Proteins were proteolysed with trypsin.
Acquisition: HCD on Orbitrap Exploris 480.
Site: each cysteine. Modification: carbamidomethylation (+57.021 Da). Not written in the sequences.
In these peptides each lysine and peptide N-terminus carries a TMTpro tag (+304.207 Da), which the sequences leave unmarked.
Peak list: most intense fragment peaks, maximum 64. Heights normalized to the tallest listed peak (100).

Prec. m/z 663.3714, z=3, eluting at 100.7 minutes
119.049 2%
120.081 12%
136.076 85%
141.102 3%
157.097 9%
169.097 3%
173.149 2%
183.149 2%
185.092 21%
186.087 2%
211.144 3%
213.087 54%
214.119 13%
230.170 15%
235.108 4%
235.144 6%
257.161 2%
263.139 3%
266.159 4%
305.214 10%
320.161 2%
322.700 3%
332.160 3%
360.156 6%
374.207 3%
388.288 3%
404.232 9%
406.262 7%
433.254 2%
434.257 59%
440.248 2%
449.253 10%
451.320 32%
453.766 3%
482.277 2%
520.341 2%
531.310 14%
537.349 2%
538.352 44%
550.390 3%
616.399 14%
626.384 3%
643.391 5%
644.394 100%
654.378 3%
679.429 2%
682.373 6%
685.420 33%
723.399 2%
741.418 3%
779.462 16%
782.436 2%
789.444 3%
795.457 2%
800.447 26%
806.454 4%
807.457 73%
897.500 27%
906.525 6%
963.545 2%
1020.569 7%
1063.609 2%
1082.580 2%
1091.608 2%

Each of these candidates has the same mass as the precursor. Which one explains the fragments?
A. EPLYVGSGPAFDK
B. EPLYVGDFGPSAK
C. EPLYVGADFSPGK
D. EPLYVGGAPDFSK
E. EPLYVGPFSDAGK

D, that is, EPLYVGGAPDFSK.

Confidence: almost certain
Peak identities: 120.08 = imm F | 136.08 = imm Y | 141.10 = internal-AP-CO | 157.10 = internal-VG | 169.10 = internal-AP | 183.15 = internal-PL-CO | 185.09 = internal-PD-CO | 186.09 = internal-GGA | 211.14 = internal-PL | 213.09 = internal-PD | 214.12 = internal-VGG | 235.11 = internal-FS | 235.14 = internal-YV-CO | 263.14 = internal-YV | 305.21 = tag ion | 320.16 = internal-YVG | 360.16 = internal-PDF | 374.21 = internal-PLY | 406.26 = a_1 | 434.26 = b_1 | 440.25 = y_5-H2O(2+) | 449.25 = y_5(2+) | 451.32 = y_1 | 520.34 = y_2-H2O | 531.31 = b_2 | 538.35 = y_2 | 616.40 = a_3 | 626.38 = b_3-H2O | 644.39 = b_3 | 685.42 = y_3 | 779.46 = a_4 | 782.44 = y_4-H2O | 789.44 = b_4-H2O | 800.45 = y_4 | 807.46 = b_4 | 897.50 = y_5 | 906.53 = b_5 | 963.55 = b_6 | 1020.57 = b_7 | 1063.61 = a_8 | 1082.58 = y_8 | 1091.61 = b_8